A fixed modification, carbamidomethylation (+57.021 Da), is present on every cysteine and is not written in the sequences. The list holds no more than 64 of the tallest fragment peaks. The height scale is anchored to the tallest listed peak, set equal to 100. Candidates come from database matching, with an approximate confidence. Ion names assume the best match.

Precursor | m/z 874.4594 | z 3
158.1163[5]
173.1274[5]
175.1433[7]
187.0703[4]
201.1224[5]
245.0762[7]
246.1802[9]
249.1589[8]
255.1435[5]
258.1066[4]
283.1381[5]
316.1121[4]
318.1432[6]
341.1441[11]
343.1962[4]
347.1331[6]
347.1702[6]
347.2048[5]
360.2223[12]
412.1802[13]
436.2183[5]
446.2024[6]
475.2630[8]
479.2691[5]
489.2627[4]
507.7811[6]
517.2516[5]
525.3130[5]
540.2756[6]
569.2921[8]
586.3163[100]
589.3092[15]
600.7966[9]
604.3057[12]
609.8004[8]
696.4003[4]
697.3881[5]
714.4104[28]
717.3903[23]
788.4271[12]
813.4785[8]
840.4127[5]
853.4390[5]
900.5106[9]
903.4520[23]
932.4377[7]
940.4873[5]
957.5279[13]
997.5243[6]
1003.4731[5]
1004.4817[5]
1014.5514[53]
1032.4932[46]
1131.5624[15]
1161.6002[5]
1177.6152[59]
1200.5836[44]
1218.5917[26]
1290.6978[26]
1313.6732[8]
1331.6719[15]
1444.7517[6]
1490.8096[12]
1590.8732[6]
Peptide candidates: unidentified

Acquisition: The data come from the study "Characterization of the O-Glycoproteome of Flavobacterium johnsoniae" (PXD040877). The analysed material came from Flavobacterium johnsoniae UW101. The sample: strain: UW101; material: soluble fraction; extract: SDS-PAGE gel bands, trypsin digest. Protease used: trypsin. The mass spectrometer used for acquisition was Orbitrap Fusion Lumos.